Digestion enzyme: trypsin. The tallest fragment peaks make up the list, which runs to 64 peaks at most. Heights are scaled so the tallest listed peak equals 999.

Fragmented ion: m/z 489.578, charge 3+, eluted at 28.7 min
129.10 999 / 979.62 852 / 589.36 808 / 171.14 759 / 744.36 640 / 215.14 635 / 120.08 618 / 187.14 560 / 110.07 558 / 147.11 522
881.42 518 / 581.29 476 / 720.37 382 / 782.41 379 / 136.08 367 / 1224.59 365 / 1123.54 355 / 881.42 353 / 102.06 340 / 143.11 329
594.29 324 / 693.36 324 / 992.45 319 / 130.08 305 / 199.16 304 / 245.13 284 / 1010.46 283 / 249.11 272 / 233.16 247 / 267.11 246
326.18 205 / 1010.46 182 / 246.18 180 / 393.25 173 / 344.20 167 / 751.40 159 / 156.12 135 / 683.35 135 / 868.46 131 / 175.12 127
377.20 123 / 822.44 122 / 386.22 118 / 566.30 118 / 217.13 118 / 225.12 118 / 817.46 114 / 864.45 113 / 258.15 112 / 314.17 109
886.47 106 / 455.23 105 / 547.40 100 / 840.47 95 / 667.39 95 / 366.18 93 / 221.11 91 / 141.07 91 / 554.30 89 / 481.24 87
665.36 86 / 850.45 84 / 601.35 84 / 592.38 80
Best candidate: ELTLEHYGFTEK - almost certain
Modifications: none | Theoretical neutral mass: 1465.7089 Da | Matched intensity: 36% | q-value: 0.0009 | Measured neutral mass: 1465.712 Da | Residues whose order the peaks leave open: E1-L2, G8-F9, T10-E11
Assignments:
147.11: y1
377.20: y3
581.29: y5
744.36: y6
881.42: y7
1010.46: y8
1123.54: y9
1224.59: y10
258.15: y2-H2O
992.45: y8-H2O
225.12: b2-H2O
102.06: a1
215.14: a2
481.24: int. TLEH
110.07: imm H
120.08: imm F
136.08: imm Y